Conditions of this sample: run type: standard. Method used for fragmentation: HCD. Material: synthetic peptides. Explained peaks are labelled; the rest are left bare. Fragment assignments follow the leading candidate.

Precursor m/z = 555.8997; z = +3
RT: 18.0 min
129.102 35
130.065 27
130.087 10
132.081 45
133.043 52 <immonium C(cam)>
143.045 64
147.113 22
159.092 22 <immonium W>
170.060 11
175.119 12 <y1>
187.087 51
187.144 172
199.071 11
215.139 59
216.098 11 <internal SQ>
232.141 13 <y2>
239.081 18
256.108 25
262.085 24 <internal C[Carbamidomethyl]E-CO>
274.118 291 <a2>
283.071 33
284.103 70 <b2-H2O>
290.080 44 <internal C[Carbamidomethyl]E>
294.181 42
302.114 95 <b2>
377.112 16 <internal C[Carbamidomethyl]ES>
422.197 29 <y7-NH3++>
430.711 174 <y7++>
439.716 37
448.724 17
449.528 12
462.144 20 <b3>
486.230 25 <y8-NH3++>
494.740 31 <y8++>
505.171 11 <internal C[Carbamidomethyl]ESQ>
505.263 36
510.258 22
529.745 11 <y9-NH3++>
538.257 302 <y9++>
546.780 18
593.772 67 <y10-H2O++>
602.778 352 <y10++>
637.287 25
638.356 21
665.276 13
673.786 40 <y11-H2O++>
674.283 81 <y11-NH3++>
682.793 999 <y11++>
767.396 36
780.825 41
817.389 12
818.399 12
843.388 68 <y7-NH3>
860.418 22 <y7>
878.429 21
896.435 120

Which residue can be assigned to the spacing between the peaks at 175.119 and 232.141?
Gap: 57.022 | Match: glycine (G) | Residue mass: 57.021

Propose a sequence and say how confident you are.
* DWC[Carbamidomethyl]ESQPC[Carbamidomethyl]QSRGR	0.99

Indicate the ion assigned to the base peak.
The ion observed at m/z 682.793 is y11++. It represents the last 11 residues (CESQPCQSRGR), charge 2+.

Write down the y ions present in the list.
y1, y2, y7, y8, y9, y10 and y11.

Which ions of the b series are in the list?
b2 and b3.